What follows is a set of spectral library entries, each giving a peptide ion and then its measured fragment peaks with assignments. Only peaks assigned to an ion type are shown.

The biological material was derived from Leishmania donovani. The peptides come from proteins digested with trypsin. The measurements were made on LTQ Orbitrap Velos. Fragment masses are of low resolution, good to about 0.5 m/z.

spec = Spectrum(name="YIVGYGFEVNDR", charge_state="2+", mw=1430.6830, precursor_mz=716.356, mz=[1155.6,1056.6,1028.5,999.4,929.5,836.5,779.4,635.3,632.3,596.4,578.2,568.4,503.3,433.2,277.2,249.1], intensity=[0.73,0.45,0.18,0.19,0.10,1.00,0.15,0.10,0.27,0.15,0.20,0.21,0.31,0.16,0.26,0.31], assignment=["y10","y9","b9","y8","b8","y7","y6","b6-H2O","y5","b5","b5-H2O or y10²⁺","a5","y4","b4","b2","a2"])
Assignment confidence: very high

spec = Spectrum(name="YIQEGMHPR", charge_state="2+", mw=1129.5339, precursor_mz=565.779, mz=[859.5,854.4,837.4,726.4,722.4,597.3,591.3,540.2,409.3,277.2,272.1,254.2,249.2,175.1], intensity=[0.47,1.00,0.41,0.82,0.24,0.44,0.16,0.23,0.35,0.46,0.96,0.19,0.75,0.16], assignment=["b7","y7","y7-NH3","y6","b6","y5","b5","y4","y3","b2","y2","y2-H2O","a2","y1"])
Assignment confidence: very high

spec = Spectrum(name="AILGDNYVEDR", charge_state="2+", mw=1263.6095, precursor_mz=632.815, mz=[1080.5,975.5,967.3,597.2,584.3,566.3,540.7,518.3,501.3,470.2,419.2,298.2], intensity=[0.39,0.24,1.00,0.20,0.22,0.24,0.20,0.70,0.26,0.26,0.29,0.20], assignment=["y9","b9","y8","y10²⁺","b6","b6-H2O","y9²⁺","y4","y4-NH3","b5","y3","b3"])
Assignment confidence: very high